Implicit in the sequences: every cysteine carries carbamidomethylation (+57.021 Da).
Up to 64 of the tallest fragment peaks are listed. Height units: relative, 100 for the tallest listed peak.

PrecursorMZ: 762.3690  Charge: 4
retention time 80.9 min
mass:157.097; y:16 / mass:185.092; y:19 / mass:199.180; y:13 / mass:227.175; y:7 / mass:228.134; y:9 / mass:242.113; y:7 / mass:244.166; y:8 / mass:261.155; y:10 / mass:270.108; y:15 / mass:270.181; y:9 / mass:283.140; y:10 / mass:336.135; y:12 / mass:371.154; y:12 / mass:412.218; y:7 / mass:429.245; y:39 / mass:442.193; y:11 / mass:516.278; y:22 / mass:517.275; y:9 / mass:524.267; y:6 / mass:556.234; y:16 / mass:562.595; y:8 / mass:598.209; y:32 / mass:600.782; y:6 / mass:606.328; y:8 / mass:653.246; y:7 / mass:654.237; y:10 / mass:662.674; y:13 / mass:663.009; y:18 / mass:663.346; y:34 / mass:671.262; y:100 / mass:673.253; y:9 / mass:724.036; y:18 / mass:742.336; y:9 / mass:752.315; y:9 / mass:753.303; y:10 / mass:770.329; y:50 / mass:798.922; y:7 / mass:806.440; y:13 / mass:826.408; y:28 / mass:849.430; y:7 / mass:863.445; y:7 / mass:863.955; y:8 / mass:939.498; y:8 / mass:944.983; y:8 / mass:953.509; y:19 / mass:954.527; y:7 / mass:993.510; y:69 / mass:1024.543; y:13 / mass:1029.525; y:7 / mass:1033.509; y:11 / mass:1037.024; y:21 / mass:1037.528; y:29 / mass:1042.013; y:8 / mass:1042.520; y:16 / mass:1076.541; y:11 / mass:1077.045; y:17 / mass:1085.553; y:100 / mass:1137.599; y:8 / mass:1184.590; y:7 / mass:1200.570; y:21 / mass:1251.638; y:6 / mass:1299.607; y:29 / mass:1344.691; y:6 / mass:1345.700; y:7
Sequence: [Carbamyl]-M[Oxidation]DATANDVPSPYEVRGFPTIYFSPANK
Probability correct: 90%
PTMs: carbamylation on the N-terminus and oxidation on M1; Calculated monoisotopic mass: 3045.4178 Da; Precursor mass error: +9.5 ppm; Intensity explained: 44%; Bonds covered: 13 of 26; Protein: Protein disulfide-isomerase A3 (PDIA3, P30101); Location: 434-460; Species: Homo sapiens; Measured neutral mass: 3045.447 Da
Matched peaks:
1085.553 y19^2
993.510 y17^2
429.245 y4
663.346 y6
1037.528 y18^2 iso1
826.408 y7
516.278 y5
1037.024 y18^2
663.009 y17^3 iso1
724.036 y19^3
1077.045 y19-NH3^2
662.674 y17^3
1076.541 y19-H2O^2
283.140 int PAN
261.155 y2
944.983 y16^2
1137.599 y10
939.498 y8
863.445 y15^2
412.218 y4-NH3
798.922 y14^2

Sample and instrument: Taxonomy: Homo sapiens. Cleaved with trypsin. How were the ions fragmented? By HCD.